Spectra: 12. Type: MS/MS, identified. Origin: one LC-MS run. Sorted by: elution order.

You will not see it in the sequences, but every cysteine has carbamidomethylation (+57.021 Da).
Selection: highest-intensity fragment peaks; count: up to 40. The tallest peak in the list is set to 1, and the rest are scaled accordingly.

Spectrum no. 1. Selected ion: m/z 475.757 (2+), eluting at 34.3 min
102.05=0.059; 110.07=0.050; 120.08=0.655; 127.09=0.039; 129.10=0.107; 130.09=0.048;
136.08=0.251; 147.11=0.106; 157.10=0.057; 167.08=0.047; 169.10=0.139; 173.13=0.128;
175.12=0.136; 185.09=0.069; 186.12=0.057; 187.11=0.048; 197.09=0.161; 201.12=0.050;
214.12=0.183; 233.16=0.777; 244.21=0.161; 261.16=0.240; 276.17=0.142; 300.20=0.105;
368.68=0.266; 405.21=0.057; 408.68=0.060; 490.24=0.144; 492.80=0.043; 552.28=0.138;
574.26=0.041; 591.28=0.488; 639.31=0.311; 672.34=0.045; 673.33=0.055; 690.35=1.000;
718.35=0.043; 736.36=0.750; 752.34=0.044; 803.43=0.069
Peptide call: FIVTNSNR
Confidence: 99%
Other candidates: nothing close
Fragment matches: y1 at 175.12, y4 at 490.24, y5 at 591.28, y6 at 690.35, y7 at 803.43, b2 at 261.16, y5-NH3 at 574.26, y6-H2O at 672.34, y6-NH3 at 673.33, a2 at 233.16, internal VT-CO at 173.13, internal VT at 201.12, F immonium at 120.08
Apparently also in the isolation window: VNPSFETR (2+), giving b2 at 214.12, y2 at 276.17, y3 at 405.21, y4 at 552.28, y5 at 639.31, y6 at 736.36

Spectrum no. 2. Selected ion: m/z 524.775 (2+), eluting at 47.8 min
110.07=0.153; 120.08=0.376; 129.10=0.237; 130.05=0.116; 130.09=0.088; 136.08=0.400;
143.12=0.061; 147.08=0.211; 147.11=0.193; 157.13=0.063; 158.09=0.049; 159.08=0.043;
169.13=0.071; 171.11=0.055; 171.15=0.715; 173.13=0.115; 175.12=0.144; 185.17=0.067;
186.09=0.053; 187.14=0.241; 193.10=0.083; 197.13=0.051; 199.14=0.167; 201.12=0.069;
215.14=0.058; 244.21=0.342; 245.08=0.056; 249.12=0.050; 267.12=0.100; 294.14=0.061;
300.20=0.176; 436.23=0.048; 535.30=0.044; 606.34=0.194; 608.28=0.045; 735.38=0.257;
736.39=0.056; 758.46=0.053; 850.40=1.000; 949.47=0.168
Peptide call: VVDEANVFR
Confidence: 99%
Other candidates: nothing close
Fragment matches: y1 at 175.12, y4 at 535.30, y5 at 606.34, y6 at 735.38, y7 at 850.40, y8 at 949.47, b2 at 199.14, y1-NH3 at 158.09, a2 at 171.15, internal AN at 186.09, internal DE at 245.08, F immonium at 120.08

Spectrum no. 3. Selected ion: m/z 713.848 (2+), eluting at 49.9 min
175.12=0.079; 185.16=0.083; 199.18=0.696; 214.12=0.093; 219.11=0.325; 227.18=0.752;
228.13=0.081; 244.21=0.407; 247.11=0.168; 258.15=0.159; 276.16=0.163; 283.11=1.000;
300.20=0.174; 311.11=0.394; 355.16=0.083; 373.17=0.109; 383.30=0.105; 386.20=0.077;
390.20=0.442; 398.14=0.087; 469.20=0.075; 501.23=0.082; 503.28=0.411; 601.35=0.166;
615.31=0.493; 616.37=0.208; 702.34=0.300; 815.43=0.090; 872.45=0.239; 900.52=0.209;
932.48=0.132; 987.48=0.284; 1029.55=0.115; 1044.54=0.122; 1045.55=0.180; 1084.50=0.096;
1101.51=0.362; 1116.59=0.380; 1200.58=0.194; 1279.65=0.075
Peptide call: M(+15.99)YSEGNIIINEK
Confidence: 99%
Other candidates: nothing close
Fragment matches: y2 at 276.16, y3 at 390.20, y4 at 503.28, y5 at 616.37, y8 at 900.52, y9 at 1029.55, y10 at 1116.59, y11 at 1279.65, b2 at 311.11, b3 at 398.14, y2-H2O at 258.15, y3-NH3 at 373.17, b2-CH4SO at 247.11, a2 at 283.11

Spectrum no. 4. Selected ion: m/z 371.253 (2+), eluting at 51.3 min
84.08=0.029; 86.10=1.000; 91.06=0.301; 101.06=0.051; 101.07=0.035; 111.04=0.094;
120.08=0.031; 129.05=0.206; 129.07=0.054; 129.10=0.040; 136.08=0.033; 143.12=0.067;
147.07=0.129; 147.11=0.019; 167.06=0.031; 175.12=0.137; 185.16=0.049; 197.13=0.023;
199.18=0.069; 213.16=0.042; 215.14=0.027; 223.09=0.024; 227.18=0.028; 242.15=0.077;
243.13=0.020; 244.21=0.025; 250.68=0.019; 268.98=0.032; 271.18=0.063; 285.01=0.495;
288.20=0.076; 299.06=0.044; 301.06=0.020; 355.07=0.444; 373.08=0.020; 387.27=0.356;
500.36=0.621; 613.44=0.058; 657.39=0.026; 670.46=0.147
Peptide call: AGIIVIR
Confidence: 99%
Other candidates: nothing close
Fragment matches: y1 at 175.12, y2 at 288.20, y3 at 387.27, y4 at 500.36, y4^2 at 250.68, y5 at 613.44, y6 at 670.46, b2 at 129.07, b3 at 242.15, y2-NH3 at 271.18, a2 at 101.07, internal IV-CO at 185.16, internal II-CO at 199.18, internal IV at 213.16, internal II at 227.18, L/I immonium at 86.10

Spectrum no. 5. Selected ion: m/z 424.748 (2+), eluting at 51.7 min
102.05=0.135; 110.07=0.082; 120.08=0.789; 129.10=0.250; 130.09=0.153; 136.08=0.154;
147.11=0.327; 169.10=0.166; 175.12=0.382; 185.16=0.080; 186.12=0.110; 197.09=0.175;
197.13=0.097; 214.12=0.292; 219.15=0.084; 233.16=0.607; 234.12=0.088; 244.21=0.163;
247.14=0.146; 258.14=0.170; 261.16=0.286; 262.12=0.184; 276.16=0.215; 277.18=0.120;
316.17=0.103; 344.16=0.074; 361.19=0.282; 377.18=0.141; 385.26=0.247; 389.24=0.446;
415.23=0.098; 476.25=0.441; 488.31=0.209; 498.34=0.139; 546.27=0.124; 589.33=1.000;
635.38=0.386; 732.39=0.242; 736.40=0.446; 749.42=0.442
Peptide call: VNFVLEK
Confidence: 99%
Other candidates: nothing close
Fragment matches: y1 at 147.11, y2 at 276.16, y3 at 389.24, y4 at 488.31, y5 at 635.38, y6 at 749.42, b2 at 214.12, b3 at 361.19, y1-H2O at 129.10, y1-NH3 at 130.09, y2-H2O at 258.14, y6-NH3 at 732.39, b2-NH3 at 197.09, b3-NH3 at 344.16, a2 at 186.12, internal FV-CO at 219.15, internal NF-CO at 234.12, internal FV at 247.14, internal NF at 262.12, E immonium at 102.05, F immonium at 120.08

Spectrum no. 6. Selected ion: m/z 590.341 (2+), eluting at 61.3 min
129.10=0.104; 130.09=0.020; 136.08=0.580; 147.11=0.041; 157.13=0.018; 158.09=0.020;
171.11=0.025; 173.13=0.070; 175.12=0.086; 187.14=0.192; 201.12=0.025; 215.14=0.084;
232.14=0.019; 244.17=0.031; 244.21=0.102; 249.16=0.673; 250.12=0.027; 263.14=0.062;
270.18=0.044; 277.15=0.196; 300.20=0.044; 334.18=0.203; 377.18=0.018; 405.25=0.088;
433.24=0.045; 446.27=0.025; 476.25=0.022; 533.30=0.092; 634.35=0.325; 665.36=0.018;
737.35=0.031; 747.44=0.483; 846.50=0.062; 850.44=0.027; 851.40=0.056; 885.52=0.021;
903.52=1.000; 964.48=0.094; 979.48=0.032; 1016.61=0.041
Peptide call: YIGVITSTLGR
Confidence: 99%
Other candidates: nothing close
Fragment matches: y1 at 175.12, y2 at 232.14, y4 at 446.27, y5 at 533.30, y6 at 634.35, y7 at 747.44, y8 at 846.50, y9 at 903.52, y10 at 1016.61, b2 at 277.15, b3 at 334.18, b4 at 433.24, y1-NH3 at 158.09, y9-H2O at 885.52, a2 at 249.16, a4 at 405.25, internal IG at 171.11, internal IT-CO at 187.14, internal IT at 215.14, internal IGV at 270.18, Y immonium at 136.08

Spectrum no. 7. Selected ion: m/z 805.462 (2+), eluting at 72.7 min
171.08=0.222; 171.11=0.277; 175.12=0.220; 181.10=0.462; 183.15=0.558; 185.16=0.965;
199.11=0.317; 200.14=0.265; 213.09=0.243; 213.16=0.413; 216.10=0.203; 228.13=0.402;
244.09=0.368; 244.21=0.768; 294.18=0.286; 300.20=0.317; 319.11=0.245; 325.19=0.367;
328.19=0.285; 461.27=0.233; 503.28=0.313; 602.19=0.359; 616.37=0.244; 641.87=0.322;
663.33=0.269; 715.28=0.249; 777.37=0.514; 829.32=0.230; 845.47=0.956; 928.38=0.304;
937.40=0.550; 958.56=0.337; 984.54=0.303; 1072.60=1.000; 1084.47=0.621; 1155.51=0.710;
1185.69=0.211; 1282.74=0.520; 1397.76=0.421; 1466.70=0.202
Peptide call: IVDPINITQINIEK
Confidence: 99%
Other candidates: nothing close
Fragment matches: y4 at 503.28, y5 at 616.37, y7 at 845.47, y8 at 958.56, y9 at 1072.60, y10 at 1185.69, y11 at 1282.74, y11^2 at 641.87, y12 at 1397.76, b2 at 213.16, b3 at 328.19, a2 at 185.16, internal PIN at 325.19

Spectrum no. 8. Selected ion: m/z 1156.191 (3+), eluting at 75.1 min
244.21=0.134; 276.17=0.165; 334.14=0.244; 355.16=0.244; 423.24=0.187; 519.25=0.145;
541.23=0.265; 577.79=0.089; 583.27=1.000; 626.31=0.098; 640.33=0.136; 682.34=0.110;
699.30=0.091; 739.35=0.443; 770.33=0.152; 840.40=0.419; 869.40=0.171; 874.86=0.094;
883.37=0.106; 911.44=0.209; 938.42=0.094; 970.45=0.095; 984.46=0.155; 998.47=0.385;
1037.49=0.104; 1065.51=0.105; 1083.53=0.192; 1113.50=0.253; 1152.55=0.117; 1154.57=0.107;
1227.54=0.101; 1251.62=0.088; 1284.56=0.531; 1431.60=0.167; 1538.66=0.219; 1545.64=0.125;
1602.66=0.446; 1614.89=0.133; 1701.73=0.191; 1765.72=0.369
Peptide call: ITPEQADGTAVSVVSM(+15.99)VYGNM(+15.99)GNDSATGVCFTR
Confidence: 99%
Other candidates: nothing close
Fragment matches: y2 at 276.17, y3 at 423.24, y4 at 583.27, y5 at 682.34, y6 at 739.35, y7 at 840.40, y8 at 911.44, y9 at 998.47, y10 at 1113.50, y11 at 1227.54, y12 at 1284.56, y13 at 1431.60, y14 at 1545.64, y15 at 1602.66, y16 at 1765.72, y16^2 at 883.37, b6 at 640.33, b10 at 984.46, b11 at 1083.53, y15-CH4SO at 1538.66, y16-CH4SO at 1701.73, y16-NH3^2 at 874.86, b11-H2O at 1065.51, b12-H2O at 1152.55, b13-H2O at 1251.62, internal VSM(+15.99) at 334.14, internal PEQ at 355.16, internal PEQAD at 541.23

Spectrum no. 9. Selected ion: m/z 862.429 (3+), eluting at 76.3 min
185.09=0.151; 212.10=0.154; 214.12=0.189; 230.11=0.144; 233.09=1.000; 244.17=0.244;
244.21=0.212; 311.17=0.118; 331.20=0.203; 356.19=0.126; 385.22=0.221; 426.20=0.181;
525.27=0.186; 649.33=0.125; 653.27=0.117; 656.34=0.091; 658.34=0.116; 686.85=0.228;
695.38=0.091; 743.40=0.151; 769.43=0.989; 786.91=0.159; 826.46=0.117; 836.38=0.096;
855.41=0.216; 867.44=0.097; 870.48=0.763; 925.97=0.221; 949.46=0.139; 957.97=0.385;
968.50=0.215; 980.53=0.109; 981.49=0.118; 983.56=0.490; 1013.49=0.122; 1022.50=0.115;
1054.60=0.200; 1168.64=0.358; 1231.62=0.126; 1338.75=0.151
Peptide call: QTVNVEPTEENINHLVEM(+15.99)GFLR
Confidence: 90%
Other candidates: nothing close
Fragment matches: y7 at 867.44, y8 at 980.53, y10 at 1231.62, y16^2 at 957.97, y17^2 at 1022.50, b2 at 230.11, y16-CH4SO^2 at 925.97, y16-NH3^2 at 949.46, y17-H2O^2 at 1013.49, b2-H2O at 212.10, b3-H2O at 311.17, b4-NH3 at 426.20, b5-NH3 at 525.27
Apparently also in the isolation window: TTDYNQLINSVGINAITPQQIQR (3+), giving y6 at 769.43, b7 at 836.38, y7 at 870.48, y8 at 983.56, y9 at 1054.60, y10 at 1168.64, y12 at 1338.75

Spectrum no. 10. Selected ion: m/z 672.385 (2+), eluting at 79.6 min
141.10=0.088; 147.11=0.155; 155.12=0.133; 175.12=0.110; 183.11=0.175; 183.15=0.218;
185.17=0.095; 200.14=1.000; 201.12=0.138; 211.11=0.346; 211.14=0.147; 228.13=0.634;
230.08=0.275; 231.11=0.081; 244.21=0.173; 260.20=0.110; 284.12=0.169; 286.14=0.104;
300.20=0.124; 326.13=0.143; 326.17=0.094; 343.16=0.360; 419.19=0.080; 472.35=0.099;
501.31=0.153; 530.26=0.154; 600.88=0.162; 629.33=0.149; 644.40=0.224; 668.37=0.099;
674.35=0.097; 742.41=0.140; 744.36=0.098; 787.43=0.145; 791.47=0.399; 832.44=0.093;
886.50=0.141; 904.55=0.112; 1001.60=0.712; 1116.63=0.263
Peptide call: NLDPLFGDVIIK
Confidence: 99%
Other candidates: nothing close
Fragment matches: y1 at 147.11, y2 at 260.20, y4 at 472.35, y6 at 644.40, y7 at 791.47, y8 at 904.55, y9 at 1001.60, y9^2 at 501.31, y10 at 1116.63, b2 at 228.13, b3 at 343.16, b2-NH3 at 211.11, b3-NH3 at 326.13, a2 at 200.14, internal PL-CO at 183.15, internal PL at 211.14, internal LDP at 326.17, internal FGDV at 419.19, internal PLFGD at 530.26, internal PLFGDV at 629.33

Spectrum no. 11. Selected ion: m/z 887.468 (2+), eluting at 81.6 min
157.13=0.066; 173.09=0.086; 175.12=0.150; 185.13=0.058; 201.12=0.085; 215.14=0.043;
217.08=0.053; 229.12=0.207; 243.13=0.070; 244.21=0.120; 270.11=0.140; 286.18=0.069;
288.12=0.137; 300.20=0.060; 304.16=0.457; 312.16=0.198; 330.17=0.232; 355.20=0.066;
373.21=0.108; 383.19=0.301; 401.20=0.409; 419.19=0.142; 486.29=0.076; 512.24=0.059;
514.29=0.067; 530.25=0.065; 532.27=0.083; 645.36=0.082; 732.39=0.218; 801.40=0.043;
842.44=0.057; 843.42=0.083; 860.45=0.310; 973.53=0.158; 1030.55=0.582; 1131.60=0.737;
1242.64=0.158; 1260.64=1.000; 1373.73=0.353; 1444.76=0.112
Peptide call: IDTAIETGIQSLIDER
Confidence: 99%
Other candidates: nothing close
Fragment matches: y1 at 175.12, y2 at 304.16, y3 at 419.19, y4 at 532.27, y5 at 645.36, y6 at 732.39, y7 at 860.45, y8 at 973.53, y9 at 1030.55, y10 at 1131.60, y11 at 1260.64, y12 at 1373.73, y13 at 1444.76, b2 at 229.12, b3 at 330.17, b4 at 401.20, b5 at 514.29, b8 at 801.40, y7-H2O at 842.44, y7-NH3 at 843.42, b3-H2O at 312.16, b4-H2O at 383.19, a2 at 201.12, a4 at 373.21, a5 at 486.29, internal AI-CO at 157.13, internal TA at 173.09, internal AI at 185.13, internal IE-CO at 215.14, internal DT at 217.08, internal IE at 243.13, internal DTA-H2O at 270.11, internal TAI at 286.18, internal DTA at 288.12

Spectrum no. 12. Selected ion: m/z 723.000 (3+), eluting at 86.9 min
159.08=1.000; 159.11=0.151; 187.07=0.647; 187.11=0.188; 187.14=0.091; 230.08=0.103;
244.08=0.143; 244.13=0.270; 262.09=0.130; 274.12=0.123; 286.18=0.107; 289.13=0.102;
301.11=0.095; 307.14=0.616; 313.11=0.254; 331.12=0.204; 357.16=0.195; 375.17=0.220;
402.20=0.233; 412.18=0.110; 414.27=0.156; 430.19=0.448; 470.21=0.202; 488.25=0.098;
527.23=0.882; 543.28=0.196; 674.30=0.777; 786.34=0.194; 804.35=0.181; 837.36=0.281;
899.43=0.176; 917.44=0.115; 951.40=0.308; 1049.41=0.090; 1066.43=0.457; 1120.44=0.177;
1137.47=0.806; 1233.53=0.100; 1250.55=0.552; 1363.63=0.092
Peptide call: DASGVICTIIADNYFGYCK
Confidence: 99%
Other candidates: nothing close
Fragment matches: y2 at 307.14, y3 at 470.21, y4 at 527.23, y5 at 674.30, y6 at 837.36, y7 at 951.40, y8 at 1066.43, y9 at 1137.47, y10 at 1250.55, y11 at 1363.63, b2 at 187.07, b4 at 331.12, b5 at 430.19, b6 at 543.28, b8 at 804.35, b9 at 917.44, y2-H2O at 289.13, y8-NH3 at 1049.41, y9-NH3 at 1120.44, y10-NH3 at 1233.53, b4-H2O at 313.11, b5-H2O at 412.18, b8-H2O at 786.34, b9-H2O at 899.43, a2 at 159.08, a5 at 402.20, internal DN at 230.08, internal CT-H2O at 244.08, internal SGV at 244.13, internal CT at 262.09, internal IC at 274.12, internal ADN at 301.11, internal ICT-H2O at 357.16, internal ICT at 375.17, internal ICTI at 488.25

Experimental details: organism=Entamoeba histolytica HM-1:IMSS. Sample details: strain: HM-1:IMSS; material: trophozoites; genotype: HA-EhRacM overexpression; treatment: DSP crosslinking; medium: BIS medium; extract: anti-HA co-immunoprecipitation eluate. Protein digestion was performed with trypsin. The instrument used was Orbitrap Fusion Lumos.